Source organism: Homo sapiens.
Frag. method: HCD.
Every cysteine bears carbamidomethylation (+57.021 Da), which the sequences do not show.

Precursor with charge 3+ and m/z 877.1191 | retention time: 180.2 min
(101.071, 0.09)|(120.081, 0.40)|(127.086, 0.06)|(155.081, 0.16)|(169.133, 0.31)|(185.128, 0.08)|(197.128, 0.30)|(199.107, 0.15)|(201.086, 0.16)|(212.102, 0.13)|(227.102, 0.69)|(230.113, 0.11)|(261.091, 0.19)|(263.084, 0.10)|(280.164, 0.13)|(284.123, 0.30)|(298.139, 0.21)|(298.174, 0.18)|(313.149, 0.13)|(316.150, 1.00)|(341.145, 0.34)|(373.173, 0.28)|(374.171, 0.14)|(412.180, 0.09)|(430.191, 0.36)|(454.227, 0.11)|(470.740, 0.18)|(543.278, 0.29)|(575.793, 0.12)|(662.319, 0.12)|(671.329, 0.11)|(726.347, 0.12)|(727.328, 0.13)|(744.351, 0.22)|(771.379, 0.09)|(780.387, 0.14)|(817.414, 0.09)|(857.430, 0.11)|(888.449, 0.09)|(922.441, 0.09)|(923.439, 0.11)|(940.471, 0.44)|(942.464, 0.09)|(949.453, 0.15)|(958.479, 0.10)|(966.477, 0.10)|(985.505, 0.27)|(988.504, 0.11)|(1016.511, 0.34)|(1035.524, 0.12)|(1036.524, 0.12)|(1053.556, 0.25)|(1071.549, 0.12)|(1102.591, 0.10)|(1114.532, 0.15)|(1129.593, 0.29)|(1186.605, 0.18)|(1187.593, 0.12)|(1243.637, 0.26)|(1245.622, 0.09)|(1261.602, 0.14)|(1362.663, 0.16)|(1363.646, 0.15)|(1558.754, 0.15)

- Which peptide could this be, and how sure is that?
  LATQSNEITIPVTFESRAQLGGPEA
Conf.: almost certain, 99%

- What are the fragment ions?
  {"101.071": "imm. Q", "120.081": "imm. F", "127.086": "internal-GP-CO", "155.081": "internal-GP", "169.133": "internal-PV-CO", "185.128": "b2", "197.128": "internal-PV", "199.107": "internal-PE-CO", "201.086": "y2-H2O", "212.102": "internal-GGP", "227.102": "internal-PE", "230.113": "internal-TQ", "280.164": "internal-PVT-H2O", "284.123": "internal-GPE", "298.139": "y3-H2O", "298.174": "internal-PVT", "316.150": "y3", "341.145": "internal-GGPE", "373.173": "y4", "412.180": "y5-H2O", "430.191": "y5", "543.278": "y6", "671.329": "y7", "726.347": "b7-H2O", "727.328": "b7-NH3", "744.351": "b7", "771.379": "y15-NH3^2", "857.430": "b8", "940.471": "b9-H2O", "958.479": "b9", "985.505": "y10", "1035.524": "b19-NH3^2", "1053.556": "b10-H2O", "1071.549": "b10", "1114.532": "y11", "1261.602": "y12", "1362.663": "y13"}

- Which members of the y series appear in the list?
  y3, y4, y5, y6, y7, y10, y11, y12 and y13.

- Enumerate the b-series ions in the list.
  b2, b7, b8, b9 and b10.

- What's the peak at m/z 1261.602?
  Ion: y12. m/z: 1261.602. Corresponds to the last 12 residues (FESRAQLGGPEA), charge 1+.